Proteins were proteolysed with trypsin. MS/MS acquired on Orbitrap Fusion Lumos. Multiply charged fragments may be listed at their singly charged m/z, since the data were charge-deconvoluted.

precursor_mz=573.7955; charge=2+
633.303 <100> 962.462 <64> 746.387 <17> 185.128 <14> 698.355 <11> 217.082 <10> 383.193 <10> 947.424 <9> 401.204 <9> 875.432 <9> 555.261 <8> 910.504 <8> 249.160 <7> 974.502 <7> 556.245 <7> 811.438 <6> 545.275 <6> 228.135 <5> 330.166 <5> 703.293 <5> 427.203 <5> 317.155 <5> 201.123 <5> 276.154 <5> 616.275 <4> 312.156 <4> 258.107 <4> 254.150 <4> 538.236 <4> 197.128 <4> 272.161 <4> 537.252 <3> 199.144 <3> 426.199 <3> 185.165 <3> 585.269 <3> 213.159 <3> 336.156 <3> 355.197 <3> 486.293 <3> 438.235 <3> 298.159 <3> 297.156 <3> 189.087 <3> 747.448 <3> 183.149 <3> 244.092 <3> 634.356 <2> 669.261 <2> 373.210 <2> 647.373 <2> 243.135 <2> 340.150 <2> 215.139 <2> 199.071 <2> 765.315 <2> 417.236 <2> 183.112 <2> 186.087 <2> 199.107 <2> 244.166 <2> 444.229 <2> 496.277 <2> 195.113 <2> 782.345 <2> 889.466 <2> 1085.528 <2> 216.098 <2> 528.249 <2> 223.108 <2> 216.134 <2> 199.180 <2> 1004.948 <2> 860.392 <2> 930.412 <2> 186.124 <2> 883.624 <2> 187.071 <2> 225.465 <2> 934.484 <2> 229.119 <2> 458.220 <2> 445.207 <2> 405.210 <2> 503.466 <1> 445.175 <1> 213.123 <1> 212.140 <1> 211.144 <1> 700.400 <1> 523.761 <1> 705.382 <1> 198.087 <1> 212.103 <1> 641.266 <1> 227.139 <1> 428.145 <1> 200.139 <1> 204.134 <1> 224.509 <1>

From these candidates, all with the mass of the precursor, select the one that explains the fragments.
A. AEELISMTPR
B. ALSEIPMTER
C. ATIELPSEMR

Pick B, ALSEIPMTER. Matched b and y ion counts: 1 for A, 9 for B and 1 for C.

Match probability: 99%
Assigned peaks:
| m/z | ion |
|---|---|
| 183.112 | internal LS-H2O |
| 183.149 | internal IP-CO |
| 185.128 | b2 |
| 189.087 | internal SE-CO |
| 199.071 | internal SE-H2O |
| 201.123 | internal LS |
| 211.144 | internal IP |
| 215.139 | internal EI-CO |
| 217.082 | internal SE |
| 243.135 | internal EI |
| 244.166 | a3 |
| 254.150 | b3-H2O |
| 272.161 | b3 |
| 312.156 | internal LSE-H2O |
| 317.155 | y5(2+) |
| 330.166 | internal LSE |
| 373.210 | a4 |
| 383.193 | b4-H2O |
| 401.204 | b4 |
| 405.210 | y3 |
| 496.277 | b5-H2O |
| 616.275 | y5-NH3 |
| 633.303 | y5 |
| 746.387 | y6 |
| 875.432 | y7 |
| 962.462 | y8 |